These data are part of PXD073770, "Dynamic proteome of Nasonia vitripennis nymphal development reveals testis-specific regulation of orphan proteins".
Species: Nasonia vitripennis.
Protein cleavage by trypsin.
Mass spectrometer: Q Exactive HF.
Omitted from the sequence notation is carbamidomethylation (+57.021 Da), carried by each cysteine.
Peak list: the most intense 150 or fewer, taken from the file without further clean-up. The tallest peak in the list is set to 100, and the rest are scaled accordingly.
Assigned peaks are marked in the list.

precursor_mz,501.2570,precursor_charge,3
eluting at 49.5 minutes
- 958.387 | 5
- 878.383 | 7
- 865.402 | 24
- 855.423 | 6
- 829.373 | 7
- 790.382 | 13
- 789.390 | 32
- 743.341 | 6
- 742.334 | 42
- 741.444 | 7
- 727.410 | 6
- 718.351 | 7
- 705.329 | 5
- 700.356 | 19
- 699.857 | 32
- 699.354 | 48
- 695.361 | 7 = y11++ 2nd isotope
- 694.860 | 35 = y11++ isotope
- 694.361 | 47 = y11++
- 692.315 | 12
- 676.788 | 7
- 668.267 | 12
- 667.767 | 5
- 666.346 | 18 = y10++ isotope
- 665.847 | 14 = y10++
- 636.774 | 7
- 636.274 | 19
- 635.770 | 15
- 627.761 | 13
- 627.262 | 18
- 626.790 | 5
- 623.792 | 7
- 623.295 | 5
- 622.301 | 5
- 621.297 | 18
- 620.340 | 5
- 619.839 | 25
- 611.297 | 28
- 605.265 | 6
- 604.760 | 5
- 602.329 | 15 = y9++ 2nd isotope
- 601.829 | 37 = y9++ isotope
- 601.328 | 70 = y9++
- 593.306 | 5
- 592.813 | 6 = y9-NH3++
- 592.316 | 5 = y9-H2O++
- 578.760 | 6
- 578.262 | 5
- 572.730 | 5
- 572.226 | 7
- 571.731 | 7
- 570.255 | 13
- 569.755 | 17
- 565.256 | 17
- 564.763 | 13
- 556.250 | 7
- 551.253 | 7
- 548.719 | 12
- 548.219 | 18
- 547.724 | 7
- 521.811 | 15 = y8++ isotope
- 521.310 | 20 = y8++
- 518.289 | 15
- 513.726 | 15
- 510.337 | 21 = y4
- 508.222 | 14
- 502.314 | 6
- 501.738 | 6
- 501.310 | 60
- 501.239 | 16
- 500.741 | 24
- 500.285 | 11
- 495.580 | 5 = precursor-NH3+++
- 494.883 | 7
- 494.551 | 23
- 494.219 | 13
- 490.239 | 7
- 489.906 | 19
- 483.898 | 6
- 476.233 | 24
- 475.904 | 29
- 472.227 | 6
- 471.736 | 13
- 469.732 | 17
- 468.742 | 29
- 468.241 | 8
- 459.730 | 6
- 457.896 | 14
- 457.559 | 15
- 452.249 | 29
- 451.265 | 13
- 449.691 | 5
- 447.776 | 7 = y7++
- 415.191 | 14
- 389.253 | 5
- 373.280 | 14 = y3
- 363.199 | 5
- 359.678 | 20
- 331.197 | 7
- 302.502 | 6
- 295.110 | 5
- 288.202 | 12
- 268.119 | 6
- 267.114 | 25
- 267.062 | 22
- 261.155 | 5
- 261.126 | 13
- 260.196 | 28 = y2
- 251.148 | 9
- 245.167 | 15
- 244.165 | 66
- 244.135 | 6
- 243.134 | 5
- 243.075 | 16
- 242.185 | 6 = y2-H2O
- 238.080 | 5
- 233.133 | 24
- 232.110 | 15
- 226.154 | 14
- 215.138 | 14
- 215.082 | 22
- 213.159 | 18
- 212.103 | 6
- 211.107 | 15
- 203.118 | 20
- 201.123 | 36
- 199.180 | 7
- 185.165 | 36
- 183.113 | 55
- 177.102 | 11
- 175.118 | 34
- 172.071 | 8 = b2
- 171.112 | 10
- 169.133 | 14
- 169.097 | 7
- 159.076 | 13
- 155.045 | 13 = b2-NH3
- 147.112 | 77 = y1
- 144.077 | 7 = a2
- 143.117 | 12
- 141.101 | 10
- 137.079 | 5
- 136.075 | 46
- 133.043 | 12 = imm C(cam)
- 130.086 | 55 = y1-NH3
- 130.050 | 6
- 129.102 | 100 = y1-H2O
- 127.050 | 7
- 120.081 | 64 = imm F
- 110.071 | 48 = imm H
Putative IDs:
1) NGECFRLDHLIK: 99%
Modifications: only the fixed ones | Molecular formula: C65H104N20O19S | Precursor error: -1.0 ppm | Backbone bonds with an ion: 9 of 11 | Residues whose order the peaks leave open: R6-D8